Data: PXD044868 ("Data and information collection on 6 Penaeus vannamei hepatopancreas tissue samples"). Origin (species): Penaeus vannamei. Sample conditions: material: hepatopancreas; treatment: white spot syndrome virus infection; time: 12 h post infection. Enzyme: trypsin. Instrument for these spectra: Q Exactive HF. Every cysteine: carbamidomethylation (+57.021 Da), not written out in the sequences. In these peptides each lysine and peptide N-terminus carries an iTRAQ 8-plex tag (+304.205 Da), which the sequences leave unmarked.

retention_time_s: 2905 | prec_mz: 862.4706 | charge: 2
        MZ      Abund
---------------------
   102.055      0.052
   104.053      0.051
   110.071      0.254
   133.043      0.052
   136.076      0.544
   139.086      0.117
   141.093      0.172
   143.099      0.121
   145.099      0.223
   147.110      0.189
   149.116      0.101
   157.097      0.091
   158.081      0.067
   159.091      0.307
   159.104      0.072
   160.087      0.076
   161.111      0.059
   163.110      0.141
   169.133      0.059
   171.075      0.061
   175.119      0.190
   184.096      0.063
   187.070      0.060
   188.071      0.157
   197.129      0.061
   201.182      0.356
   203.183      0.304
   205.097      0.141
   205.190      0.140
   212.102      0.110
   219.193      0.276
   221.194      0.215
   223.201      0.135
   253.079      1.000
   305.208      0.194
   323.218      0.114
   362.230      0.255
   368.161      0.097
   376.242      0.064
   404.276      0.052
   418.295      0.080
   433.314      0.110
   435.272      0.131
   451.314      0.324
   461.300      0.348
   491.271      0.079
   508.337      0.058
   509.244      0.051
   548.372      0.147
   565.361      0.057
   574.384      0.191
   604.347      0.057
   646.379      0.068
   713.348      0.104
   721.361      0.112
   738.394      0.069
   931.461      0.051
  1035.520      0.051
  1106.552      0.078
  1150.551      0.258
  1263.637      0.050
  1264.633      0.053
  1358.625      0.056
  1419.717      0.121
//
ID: GVIPPQDYDFLR (0.99)
Calculated mass: 1722.9248 Da | Intensity explained: 25% | Bond coverage: 6 of 11 | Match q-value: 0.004 | Source protein: methylmalonyl-CoA mutase (C7M84_024144, A0A423U1T5) | Residues: 695-706 | Taxon: Penaeus vannamei | Observed mass: 1722.927 Da | Peptide ends: one end was not made by the enzyme | Order not fixed by the main ion series: P4-D7, Y8-D9, F10-L11
What each peak is: 136.076 = immonium Y, 175.119 = y1, 362.230 = b1, 433.314 = a2, 435.272 = y3, 461.300 = b2, 574.384 = b3, 713.348 = y5, 1150.551 = y9, 1263.637 = y10, 1264.633 = y10 iso1, 1419.717 = b10-NH3